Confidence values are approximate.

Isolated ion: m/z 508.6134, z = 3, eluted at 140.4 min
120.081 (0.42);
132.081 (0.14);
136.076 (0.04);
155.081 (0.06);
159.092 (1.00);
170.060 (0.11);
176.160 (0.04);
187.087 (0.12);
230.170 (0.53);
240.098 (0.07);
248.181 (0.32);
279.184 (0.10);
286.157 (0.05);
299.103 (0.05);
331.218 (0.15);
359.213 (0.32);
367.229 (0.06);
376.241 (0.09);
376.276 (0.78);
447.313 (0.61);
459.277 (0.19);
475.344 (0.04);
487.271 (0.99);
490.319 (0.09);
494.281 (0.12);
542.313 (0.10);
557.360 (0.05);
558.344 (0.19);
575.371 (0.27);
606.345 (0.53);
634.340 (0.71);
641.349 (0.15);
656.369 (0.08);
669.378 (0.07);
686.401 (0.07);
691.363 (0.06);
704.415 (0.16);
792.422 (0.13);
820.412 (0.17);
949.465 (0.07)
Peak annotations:
m/z 376.276: y1+ +K(tmt)
m/z 447.313: y2+ +A
m/z 575.371: y3+ +Q
m/z 704.415: y4+ +E
m/z 359.213: b1+ +(tmt)-E
m/z 487.271: b2+ +Q
m/z 634.340: b3+ +F
m/z 820.412: b4+ +W
m/z 949.465: b5+ +E
m/z 557.360: y3-H2O+
m/z 558.344: y3-NH3+
m/z 686.401: y4-H2O+
m/z 331.218: a1+
m/z 459.277: a2+
m/z 606.345: a3+
m/z 792.422: a4+
m/z 120.081: F immonium
m/z 159.092: W immonium
m/z 230.170: tag ion
Candidate: (tmt)-EQFWEQAK(tmt)
Chance of being right: 0.99
Modified residues: a TMT 6/10/11-plex tag on the N-terminus and a TMT 6/10/11-plex tag on K8 | Explained intensity: 79% | Backbone bonds with an ion: 7 of 7 | Source protein: Drebrin (DBN1, Q16643) | Location: 178-185 | Taxon: Homo sapiens | Neutral mass: 1522.818 Da

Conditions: The sample is from Homo sapiens. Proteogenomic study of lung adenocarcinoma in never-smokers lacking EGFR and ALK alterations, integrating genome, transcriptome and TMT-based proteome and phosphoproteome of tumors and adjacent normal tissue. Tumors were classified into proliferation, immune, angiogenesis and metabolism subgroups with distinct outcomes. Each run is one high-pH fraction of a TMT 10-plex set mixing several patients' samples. Sample details: material: lung tissue; clinical group: never-smoker lung adenocarcinoma without EGFR or ALK alteration; extract: tryptic peptides, high-pH reversed-phase fraction, global proteome; fraction: 16. The enzyme used for digestion was trypsin. Instrument used: Q Exactive. Fragmentation used: HCD.